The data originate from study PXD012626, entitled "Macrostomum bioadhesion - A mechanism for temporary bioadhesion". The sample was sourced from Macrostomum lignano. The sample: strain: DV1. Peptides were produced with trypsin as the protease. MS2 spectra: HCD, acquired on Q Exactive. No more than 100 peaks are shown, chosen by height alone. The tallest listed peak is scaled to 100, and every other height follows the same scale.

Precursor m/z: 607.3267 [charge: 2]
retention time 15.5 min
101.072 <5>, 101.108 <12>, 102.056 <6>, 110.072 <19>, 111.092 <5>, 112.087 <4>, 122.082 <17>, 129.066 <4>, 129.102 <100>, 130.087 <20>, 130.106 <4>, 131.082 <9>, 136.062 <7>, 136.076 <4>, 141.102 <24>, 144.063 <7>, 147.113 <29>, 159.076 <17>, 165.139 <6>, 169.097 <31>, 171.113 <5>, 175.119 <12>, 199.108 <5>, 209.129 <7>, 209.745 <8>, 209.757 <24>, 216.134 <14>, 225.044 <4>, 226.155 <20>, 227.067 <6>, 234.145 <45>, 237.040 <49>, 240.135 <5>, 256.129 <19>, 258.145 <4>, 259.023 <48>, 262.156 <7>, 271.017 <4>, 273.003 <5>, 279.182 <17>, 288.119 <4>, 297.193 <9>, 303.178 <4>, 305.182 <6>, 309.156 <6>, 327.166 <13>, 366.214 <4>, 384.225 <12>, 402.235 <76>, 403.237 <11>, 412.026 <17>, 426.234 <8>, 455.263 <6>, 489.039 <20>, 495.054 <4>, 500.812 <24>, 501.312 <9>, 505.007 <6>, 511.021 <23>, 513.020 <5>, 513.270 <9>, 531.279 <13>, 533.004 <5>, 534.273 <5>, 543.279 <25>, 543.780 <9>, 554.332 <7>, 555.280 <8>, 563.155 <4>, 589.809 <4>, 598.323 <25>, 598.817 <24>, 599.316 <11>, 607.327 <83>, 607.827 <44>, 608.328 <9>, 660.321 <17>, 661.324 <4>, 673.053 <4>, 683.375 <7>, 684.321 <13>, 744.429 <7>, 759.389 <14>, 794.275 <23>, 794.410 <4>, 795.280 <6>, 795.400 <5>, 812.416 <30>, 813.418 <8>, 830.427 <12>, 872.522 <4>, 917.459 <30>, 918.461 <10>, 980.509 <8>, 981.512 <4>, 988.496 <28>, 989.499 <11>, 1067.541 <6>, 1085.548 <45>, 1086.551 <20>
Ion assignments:
101.108  a1
102.056  imm. E
129.102  y1-H2O
130.087  y1-NH3
130.106  y1-H2O 13C
131.082  internal AS-CO
141.102  internal PA-CO
147.113  y1
159.076  internal AS
169.097  internal PA
171.113  internal AV
209.129  b2-NH3
216.134  y2-H2O
226.155  b2
234.145  y2
240.135  internal SAV-H2O
256.129  internal PAS
258.145  internal SAV
279.182  b3-H2O
297.193  b3
305.182  y3
327.166  internal PASA
366.214  b4-H2O
384.225  b4
402.235  y4
403.237  y4 13C
426.234  internal PASAV
455.263  b5
513.270  y5-H2O
531.279  y5
534.273  b11++
543.279  y11++
543.780  y11++ 13C
554.332  b6
555.280  internal PASAVE
598.323  p-H2O++
607.327  p++
607.827  p++ 13C
608.328  p++ 13C2
660.321  y6
661.324  y6 13C
683.375  b7
759.389  y7
794.410  b8-H2O
812.416  b8
813.418  b8 13C
830.427  y8
917.459  y9
918.461  y9 13C
980.509  b10
981.512  b10 13C
988.496  y10
989.499  y10 13C
1067.541  b11
1085.548  y11
1086.551  y11 13C
Call: KPASAVEEPASK
Estimated probability: 99%
Mods: none; Molecular formula: C52H88N14O19; Monoisotopic mass: 1212.6350 Da; Mass error: +3.2 ppm; Share of listed intensity explained: 68%; Cleavages seen: 11 of 11; Source protein: Ig-like domain-containing protein (BOX15_Mlig034205g7, A0A267DVG5); Position in protein: 693-704; Species: Macrostomum lignano; Measured neutral mass: 1212.639 Da; Residues whose order the peaks leave open: none